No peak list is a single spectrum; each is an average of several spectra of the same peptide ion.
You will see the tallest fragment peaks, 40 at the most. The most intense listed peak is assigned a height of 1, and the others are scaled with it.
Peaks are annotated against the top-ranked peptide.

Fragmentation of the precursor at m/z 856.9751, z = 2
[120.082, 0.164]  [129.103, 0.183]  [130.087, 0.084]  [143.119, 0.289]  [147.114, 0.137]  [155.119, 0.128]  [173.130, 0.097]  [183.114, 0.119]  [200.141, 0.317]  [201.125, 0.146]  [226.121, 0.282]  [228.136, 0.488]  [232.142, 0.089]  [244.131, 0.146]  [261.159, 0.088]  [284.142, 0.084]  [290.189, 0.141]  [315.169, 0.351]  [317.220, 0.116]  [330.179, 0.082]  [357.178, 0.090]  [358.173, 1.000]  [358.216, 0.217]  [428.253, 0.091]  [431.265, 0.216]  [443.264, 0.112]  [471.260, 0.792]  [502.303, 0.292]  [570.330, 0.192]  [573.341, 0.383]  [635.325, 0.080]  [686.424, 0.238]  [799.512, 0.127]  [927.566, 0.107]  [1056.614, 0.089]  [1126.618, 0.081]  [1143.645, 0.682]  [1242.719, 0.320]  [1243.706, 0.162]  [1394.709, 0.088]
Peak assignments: y1-H2O (129.10), y1-NH3 (130.09), y1 (147.11), y3 (317.22), y4 (431.27), y5 (502.30), y6 (573.34), y7 (686.42), y8 (799.51), y9 (927.57), y10 (1056.61), y11-NH3 (1126.62), y11 (1143.65), y12 (1242.72), y12 iso1 (1243.71)
Leading candidate: (+42.01)-SLN(+0.98)LVSEQLLAANGLK
Assignment confidence: near certain
Formula: C75H129N19O26
Theoretical neutral mass: 1711.9356 Da
Share of listed intensity explained: 36%
Bond coverage: 11 of 15
From protein: Metalloprotease TldD (tldD, P0AGG8)
Position in protein: 2-17
Order not shown by the fragments: S1-L4, G14-L15

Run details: This sample is of Escherichia coli origin. Tandem mass spectra were obtained by HCD.